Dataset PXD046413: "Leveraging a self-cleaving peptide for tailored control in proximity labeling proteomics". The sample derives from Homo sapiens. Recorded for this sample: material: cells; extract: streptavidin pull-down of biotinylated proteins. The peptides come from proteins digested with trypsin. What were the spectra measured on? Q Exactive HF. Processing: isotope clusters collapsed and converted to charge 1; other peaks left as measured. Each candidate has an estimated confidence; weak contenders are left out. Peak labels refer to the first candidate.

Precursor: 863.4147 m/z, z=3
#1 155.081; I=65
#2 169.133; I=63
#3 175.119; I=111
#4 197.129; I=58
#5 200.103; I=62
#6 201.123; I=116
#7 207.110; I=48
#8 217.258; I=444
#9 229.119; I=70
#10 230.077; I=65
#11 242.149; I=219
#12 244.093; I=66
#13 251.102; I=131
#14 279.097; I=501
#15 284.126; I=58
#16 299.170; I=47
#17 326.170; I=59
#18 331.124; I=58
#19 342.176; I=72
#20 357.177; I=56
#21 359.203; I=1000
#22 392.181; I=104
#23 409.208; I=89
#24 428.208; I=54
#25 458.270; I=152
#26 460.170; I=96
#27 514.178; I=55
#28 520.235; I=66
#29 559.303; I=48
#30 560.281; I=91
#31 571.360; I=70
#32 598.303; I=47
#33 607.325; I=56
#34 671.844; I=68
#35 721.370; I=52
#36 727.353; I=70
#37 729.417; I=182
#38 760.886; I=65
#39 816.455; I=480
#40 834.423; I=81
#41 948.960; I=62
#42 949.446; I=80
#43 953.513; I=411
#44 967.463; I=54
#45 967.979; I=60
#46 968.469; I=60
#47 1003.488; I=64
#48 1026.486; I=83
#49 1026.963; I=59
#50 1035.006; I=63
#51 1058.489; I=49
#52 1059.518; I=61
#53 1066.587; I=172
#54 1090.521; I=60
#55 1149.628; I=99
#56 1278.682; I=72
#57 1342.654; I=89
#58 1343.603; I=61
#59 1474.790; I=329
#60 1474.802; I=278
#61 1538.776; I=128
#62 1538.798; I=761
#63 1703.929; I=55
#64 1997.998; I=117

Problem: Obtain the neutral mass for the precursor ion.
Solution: M = (m/z − 1.00728) × 3 = 2587.222 Da.

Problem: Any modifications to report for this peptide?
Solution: Yes. The peptide carries the following: oxidation on M13.

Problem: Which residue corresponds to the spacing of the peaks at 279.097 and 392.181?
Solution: The separation is 113.084, consistent with leucine or isoleucine (L/I) at residue mass 113.084.

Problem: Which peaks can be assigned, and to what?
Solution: 169.133 -> int PV-CO | 175.119 -> y_1 | 197.129 -> int PV | 200.103 -> int QA | 201.123 -> int DI-CO | 229.119 -> int DI | 230.077 -> int DN | 242.149 -> int IQ | 244.093 -> int NE | 251.102 -> a_2 | 279.097 -> b_2 | 326.170 -> int EPV | 331.124 -> int TDN | 342.176 -> y_3-NH3 | 357.177 -> int DIQ | 359.203 -> y_3 | 392.181 -> b_3 | 458.270 -> y_4 | 460.170 -> int TDNE | 520.235 -> b_4 | 571.360 -> y_5 | 607.325 -> y_11²⁺ | 671.844 -> y_12²⁺ | 721.370 -> y_13²⁺ | 729.417 -> y_7 | 760.886 -> y_14-H2O²⁺ | 816.455 -> y_8 | 834.423 -> y_15²⁺ | 948.960 -> y_17²⁺ | 953.513 -> y_9 | 1026.486 -> y_19-NH3²⁺ | 1035.006 -> y_19²⁺ | 1066.587 -> y_10 | 1090.521 -> y_20-NH3²⁺ | 1278.682 -> y_12-CH4SO | 1342.654 -> y_12 | 1474.802 -> y_14-CH4SO | 1538.798 -> y_14 | 1997.998 -> y_18

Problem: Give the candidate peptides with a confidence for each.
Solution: YDIQATDNEPVEM(+15.99)LHSGTLVPSR
Confidence: 0.99

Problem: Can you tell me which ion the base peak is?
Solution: The annotation at m/z 359.203 is y_3, which stands for the last 3 residues (PSR), charge 1+.

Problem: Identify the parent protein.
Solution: 1,25-dihydroxyvitamin D(3) 24-hydroxylase, mitochondrial (CYP24A1, Q07973), residues 483 to 505.